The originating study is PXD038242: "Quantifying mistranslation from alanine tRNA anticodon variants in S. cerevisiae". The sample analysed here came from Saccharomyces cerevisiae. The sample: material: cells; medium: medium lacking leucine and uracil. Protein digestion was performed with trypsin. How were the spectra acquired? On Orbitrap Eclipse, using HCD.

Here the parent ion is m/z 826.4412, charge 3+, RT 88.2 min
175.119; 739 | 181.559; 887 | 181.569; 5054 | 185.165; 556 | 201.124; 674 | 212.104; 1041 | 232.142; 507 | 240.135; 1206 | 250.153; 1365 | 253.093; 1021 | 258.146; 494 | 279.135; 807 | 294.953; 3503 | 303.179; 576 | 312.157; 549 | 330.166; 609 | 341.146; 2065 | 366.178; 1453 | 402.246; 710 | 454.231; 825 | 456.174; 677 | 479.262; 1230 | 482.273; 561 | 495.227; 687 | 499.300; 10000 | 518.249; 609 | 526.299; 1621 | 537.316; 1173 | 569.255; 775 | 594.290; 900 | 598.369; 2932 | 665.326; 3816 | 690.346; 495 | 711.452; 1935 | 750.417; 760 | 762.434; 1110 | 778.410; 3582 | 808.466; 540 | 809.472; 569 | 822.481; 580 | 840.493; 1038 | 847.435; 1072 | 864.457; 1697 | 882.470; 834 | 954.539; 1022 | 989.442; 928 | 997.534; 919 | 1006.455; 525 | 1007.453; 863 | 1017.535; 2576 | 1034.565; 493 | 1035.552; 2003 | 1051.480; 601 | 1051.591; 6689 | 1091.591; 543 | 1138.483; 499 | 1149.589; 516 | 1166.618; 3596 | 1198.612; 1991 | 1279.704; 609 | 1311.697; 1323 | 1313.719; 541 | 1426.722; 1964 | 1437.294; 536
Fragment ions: y1 = 175.119; y2 = 232.142; y3 = 402.246; y4 = 499.300; y4++ = 250.153; y5 = 598.369; y6 = 711.452; y7 = 840.493; y8 = 954.539; y9 = 1051.591; y9++ = 526.299; y10 = 1166.618; y11 = 1279.704; b2 = 253.093; b3 = 366.178; b4 = 479.262; b4++ = 240.135; b5 = 594.290; b6 = 665.326; b7 = 778.410; b9 = 1035.552; b10 = 1198.612; b11 = 1311.697; b12 = 1426.722; y4-NH3 = 482.273; y7-H2O = 822.481; y9-NH3 = 1034.565; y10-NH3 = 1149.589; b8-H2O = 847.435; b9-H2O = 1017.535; a7 = 750.417; internal IS = 201.124; internal PN = 212.104; internal SK[+42.0106] = 258.146; internal PNE = 341.146; internal PNEL = 454.231; internal DPNE = 456.174
Candidate sequences:
1) DHLIDAISK[+42.0106]YIDPNELVPK[+42.0106]GR (confidence 90%)
Modified residues: acetylation on K9 and acetylation on K19; Intensity explained: 71%; Bond coverage: 18 of 20; Precursor neutral mass: 2476.302 Da